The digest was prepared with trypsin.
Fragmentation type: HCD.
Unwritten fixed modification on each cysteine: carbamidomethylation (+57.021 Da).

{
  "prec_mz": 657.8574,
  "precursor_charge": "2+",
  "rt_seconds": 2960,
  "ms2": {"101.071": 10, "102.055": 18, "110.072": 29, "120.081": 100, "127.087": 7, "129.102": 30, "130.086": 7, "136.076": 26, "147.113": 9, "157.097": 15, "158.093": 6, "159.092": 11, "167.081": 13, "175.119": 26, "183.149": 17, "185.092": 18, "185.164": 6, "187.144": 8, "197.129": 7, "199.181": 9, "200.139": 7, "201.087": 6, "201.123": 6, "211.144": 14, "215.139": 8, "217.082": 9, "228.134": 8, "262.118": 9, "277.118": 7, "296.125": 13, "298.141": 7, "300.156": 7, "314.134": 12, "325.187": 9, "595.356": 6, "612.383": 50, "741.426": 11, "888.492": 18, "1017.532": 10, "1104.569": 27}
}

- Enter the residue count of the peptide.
  A total of 11 residues.

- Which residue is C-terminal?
  R, that is, arginine.

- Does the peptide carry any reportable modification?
  No, none to report.

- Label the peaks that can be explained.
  {"175.119": "y1", "612.383": "y5", "741.426": "y6", "888.492": "y7", "1017.532": "y8", "1104.569": "y9", "211.144": "b2", "158.093": "y1-NH3", "595.356": "y5-NH3", "183.149": "a2", "157.097": "internal PS-CO", "167.081": "internal PS-H2O", "185.092": "internal PS", "200.139": "internal IN-CO", "217.082": "internal SE", "228.134": "internal IN", "277.118": "internal EF", "296.125": "internal PSE-H2O", "314.134": "internal PSE", "325.187": "internal PIN", "102.055": "immonium E", "120.081": "immonium F"}

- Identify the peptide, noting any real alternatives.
  LPSEFEPINLR
Conf.: 99%
Next best: nothing close

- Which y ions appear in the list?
  y1, y5, y6, y7, y8 and y9.

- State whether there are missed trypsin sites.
  None were missed.

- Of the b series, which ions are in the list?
  b2.

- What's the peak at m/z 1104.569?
  The ion y9 accounts for m/z 1104.569: the last 9 residues (SEFEPINLR), charge 1+.